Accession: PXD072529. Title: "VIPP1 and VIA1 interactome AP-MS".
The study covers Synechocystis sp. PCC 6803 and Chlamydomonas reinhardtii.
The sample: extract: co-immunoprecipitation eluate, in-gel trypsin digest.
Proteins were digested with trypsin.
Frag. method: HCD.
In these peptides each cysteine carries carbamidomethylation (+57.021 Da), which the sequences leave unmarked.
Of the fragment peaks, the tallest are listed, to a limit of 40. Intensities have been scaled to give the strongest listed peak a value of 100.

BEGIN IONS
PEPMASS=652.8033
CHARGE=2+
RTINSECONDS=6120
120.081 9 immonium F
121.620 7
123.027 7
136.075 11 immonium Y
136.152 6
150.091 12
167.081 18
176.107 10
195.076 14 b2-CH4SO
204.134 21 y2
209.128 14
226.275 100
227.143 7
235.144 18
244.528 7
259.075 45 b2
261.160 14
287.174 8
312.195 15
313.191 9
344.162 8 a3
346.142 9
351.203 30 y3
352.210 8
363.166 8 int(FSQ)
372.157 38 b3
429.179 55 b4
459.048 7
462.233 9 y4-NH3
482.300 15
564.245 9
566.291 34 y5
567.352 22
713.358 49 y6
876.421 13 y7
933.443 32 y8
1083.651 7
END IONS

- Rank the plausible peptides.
  (-17.03)-QM(+15.99)LGYFSQFGK
Confidence: confident

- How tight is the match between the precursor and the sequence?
  Calculated m/z: 652.8026; error: +1.0 ppm.

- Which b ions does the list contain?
  b2, b3 and b4.